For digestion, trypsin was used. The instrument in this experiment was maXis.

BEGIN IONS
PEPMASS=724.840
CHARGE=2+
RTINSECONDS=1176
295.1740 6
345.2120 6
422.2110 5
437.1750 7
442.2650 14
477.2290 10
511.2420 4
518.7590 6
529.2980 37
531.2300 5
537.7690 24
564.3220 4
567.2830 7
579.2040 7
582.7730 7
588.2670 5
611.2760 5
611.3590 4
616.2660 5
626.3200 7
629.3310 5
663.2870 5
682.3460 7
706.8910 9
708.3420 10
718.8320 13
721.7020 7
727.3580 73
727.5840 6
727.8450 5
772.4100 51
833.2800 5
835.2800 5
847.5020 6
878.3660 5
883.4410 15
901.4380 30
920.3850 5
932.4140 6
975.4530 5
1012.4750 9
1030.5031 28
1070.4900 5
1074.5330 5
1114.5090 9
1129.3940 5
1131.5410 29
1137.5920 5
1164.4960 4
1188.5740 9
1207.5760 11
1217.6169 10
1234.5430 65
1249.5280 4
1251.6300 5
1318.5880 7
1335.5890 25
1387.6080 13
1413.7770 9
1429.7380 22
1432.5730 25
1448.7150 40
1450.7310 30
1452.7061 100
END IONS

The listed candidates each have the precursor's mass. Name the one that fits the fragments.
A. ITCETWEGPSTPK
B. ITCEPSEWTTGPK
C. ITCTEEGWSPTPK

C

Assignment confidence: 99%
Interpreted peaks: 345.2120 is y3, 442.2650 is y4, 529.2980 is y5, 772.4100 is y7, 883.4410 is y8-18, 901.4380 is y8, 920.3850 is b8, 1012.4750 is y9-18, 1030.5031 is y9, 1114.5090 is y10-17, 1131.5410 is y10, 1234.5430 is y11, 1318.5880 is y12-17, 1335.5890 is y12